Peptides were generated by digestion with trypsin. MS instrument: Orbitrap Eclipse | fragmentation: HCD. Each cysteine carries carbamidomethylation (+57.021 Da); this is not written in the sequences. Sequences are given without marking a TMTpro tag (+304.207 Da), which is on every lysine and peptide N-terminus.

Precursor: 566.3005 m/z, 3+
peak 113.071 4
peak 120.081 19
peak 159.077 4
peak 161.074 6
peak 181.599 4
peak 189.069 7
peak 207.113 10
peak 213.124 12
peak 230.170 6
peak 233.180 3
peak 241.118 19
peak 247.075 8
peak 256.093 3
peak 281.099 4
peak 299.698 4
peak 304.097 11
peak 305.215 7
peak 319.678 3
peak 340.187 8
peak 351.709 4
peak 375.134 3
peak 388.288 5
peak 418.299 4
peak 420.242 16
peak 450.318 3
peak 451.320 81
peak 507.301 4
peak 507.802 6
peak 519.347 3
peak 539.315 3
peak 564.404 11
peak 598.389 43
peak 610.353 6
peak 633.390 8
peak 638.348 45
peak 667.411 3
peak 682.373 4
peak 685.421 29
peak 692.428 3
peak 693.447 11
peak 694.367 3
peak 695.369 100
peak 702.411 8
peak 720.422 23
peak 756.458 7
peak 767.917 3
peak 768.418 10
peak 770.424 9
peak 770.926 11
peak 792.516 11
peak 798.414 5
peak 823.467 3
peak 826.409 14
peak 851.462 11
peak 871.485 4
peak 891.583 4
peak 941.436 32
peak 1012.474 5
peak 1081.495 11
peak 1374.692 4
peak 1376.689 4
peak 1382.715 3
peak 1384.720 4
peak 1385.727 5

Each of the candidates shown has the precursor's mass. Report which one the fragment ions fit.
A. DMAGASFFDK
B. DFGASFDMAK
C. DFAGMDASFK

It's C: DFAGMDASFK. Matched b and y ions per candidate: 2 for A, 4 for B and 12 for C.

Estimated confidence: 99%
Assignments: imm. F 120.081; int. AS 159.077; int. GM-CO 161.074; int. GM 189.069; int. MD 247.075; y2²⁺ 299.698; int. GMD 304.097; intact tag 305.215; int. AGMD 375.134; b1 420.242; y1 451.320; a2 539.315; y2 598.389; a3 610.353; b3 638.348; y3-H2O 667.411; y3 685.421; b4 695.369; y4 756.458; a5 798.414; b5 826.409; y5 871.485; b6 941.436; b7 1012.474; b8-H2O 1081.495